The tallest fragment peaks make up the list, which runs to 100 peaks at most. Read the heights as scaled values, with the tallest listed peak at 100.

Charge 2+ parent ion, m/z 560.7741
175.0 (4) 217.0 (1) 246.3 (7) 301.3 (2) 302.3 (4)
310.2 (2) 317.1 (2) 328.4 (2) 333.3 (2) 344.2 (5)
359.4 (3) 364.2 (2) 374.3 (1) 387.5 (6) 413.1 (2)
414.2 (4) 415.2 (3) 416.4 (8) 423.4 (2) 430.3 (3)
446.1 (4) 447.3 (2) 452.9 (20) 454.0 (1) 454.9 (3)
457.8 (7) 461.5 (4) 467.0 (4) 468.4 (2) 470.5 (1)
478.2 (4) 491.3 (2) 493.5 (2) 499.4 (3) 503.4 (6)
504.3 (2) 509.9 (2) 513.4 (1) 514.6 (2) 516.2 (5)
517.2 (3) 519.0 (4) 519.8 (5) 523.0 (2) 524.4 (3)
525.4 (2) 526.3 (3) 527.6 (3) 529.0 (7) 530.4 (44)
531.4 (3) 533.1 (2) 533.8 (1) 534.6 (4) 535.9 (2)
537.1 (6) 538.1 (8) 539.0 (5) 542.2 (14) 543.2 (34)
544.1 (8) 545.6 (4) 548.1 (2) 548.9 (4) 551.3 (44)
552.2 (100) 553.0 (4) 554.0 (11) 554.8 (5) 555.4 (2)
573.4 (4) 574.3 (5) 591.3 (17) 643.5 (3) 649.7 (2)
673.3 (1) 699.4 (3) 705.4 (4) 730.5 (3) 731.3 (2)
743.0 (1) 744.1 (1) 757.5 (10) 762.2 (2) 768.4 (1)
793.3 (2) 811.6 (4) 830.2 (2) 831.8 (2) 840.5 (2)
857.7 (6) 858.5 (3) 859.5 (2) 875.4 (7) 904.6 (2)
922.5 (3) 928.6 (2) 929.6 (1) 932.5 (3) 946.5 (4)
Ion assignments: 246.3 = y2; 359.4 = y3; 416.4 = y4; 530.4 = y5; 643.5 = y6; 757.5 = y7; 452.9 = y8^2+; 364.2 = b3; 478.2 = b4; 591.3 = b5; 705.4 = b6; 875.4 = b8; 946.5 = b9; 574.3 = b5-NH3; 552.2 = prec-H2O^2+; 531.4 = y5 13C
Likeliest peptide: DTM[Oxidation]NINGLAR
Confidence in the match: confident, 99%
Mods: oxidation on M3 | Formula: C44H77N15O17S | Calculated mass: 1119.5343 Da | Precursor error: -0.5 ppm | Explained intensity: 41% | Bonds covered: 8 of 9 | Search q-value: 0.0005 | Order not shown by the fragments: D1-T2

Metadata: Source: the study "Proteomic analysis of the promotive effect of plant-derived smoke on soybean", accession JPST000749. The sample: organism: Glycine max (soybean). Proteolysis was carried out with trypsin. Spectra from LTQ Orbitrap. The fragment scans are low resolution (about ±0.5 m/z).